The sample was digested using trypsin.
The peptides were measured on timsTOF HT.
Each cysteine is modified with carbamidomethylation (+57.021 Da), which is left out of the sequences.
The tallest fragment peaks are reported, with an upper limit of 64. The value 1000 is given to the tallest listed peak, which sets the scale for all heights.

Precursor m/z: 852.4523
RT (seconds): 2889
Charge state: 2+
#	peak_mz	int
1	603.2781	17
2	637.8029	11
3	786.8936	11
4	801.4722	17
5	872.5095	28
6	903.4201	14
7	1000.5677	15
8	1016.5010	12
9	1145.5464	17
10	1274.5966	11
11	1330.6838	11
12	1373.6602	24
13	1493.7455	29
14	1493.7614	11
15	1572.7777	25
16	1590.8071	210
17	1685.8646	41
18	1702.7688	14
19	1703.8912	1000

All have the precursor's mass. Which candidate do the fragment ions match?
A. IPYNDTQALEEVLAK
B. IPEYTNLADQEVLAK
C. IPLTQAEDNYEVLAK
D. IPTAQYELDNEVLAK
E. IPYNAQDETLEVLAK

(A)

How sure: confident, 99%
Annotated peaks: 603.2781: b_5, 786.8936: y_14-H2O^2, 801.4722: y_7, 872.5095: y_8, 903.4201: b_8, 1000.5677: y_9, 1016.5010: b_9, 1145.5464: b_10, 1274.5966: b_11, 1330.6838: y_12, 1373.6602: b_12, 1493.7455: y_13, 1572.7777: y_14-H2O, 1590.8071: y_14, 1703.8912: parent